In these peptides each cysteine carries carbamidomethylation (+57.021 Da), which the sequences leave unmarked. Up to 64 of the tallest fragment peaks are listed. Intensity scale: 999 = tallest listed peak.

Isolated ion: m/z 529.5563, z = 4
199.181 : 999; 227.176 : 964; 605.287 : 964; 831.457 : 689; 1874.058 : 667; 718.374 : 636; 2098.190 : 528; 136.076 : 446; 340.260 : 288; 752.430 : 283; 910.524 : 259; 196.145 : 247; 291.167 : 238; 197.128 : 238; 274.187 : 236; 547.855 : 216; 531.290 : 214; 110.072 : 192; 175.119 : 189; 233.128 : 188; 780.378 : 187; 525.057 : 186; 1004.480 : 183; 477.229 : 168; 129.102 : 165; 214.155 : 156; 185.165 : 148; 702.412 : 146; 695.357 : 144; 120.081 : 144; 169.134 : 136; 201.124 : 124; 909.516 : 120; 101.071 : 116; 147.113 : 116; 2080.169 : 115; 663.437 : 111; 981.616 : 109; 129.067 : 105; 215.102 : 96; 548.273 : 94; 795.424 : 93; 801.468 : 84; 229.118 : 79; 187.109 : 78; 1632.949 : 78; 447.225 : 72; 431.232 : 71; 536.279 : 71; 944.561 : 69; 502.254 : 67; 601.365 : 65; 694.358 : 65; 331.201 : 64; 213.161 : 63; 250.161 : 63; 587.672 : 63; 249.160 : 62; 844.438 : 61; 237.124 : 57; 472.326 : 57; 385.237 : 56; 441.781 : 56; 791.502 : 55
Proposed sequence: QILEREHDLVLPIREVR (near certain)
Modified residues: none; Theoretical neutral mass: 2114.1960 Da; Mass error: +0.0 ppm; Bonds covered: 7 of 16; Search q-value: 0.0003; From protein: Fatty acid synthase (Fasn, P12785); Organism: Rattus norvegicus; Measured neutral mass: 2114.196 Da; Residues whose order the peaks leave open: Q1-I2, L3-D8, P12-E15
Ions assigned:
199.181 : 999 = ?; 227.176 : 964 = ?; 605.287 : 964 = ?; 831.457 : 689 = ?; 1874.058 : 667 = y15; 718.374 : 636 = ?; 2098.190 : 528 = ?; 136.076 : 446 = ?; 340.260 : 288 = ?; 752.430 : 283 = ?; 910.524 : 259 = ?; 196.145 : 247 = ?; 291.167 : 238 = ?; 197.128 : 238 = ?; 274.187 : 236 = y2; 547.855 : 216 = y9++; 531.290 : 214 = ?; 110.072 : 192 = imm. H; 175.119 : 189 = y1; 233.128 : 188 = ?; 780.378 : 187 = ?; 525.057 : 186 = parent-H2O++++; 1004.480 : 183 = b8-NH3; 477.229 : 168 = ?; 129.102 : 165 = ?; 214.155 : 156 = a2; 185.165 : 148 = ?; 702.412 : 146 = ?; 695.357 : 144 = ?; 120.081 : 144 = ?; 169.134 : 136 = ?; 201.124 : 124 = ?; 909.516 : 120 = ?; 101.071 : 116 = a1; 147.113 : 116 = ?; 2080.169 : 115 = ?; 663.437 : 111 = ?; 981.616 : 109 = y8; 129.067 : 105 = ?; 215.102 : 96 = ?; 548.273 : 94 = ?; 795.424 : 93 = ?; 801.468 : 84 = ?; 229.118 : 79 = ?; 187.109 : 78 = ?; 1632.949 : 78 = ?; 447.225 : 72 = ?; 431.232 : 71 = ?; 536.279 : 71 = ?; 944.561 : 69 = ?; 502.254 : 67 = b8-H2O++; 601.365 : 65 = ?; 694.358 : 65 = ?; 331.201 : 64 = ?; 213.161 : 63 = ?; 250.161 : 63 = ?; 587.672 : 63 = ?; 249.160 : 62 = ?; 844.438 : 61 = ?; 237.124 : 57 = ?; 472.326 : 57 = ?; 385.237 : 56 = y6++; 441.781 : 56 = y7++; 791.502 : 55 = ?

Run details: The sample material stems from Rattus norvegicus. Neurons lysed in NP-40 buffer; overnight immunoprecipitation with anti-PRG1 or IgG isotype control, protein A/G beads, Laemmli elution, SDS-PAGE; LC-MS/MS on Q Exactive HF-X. Sample conditions: material: primary hippocampal neurons, immunoprecipitate; time: 10 days in vitro. The protease used was trypsin. The spectra were recorded on Q Exactive HF-X. Fragments with a clear isotope pattern were recalculated as singly charged ions.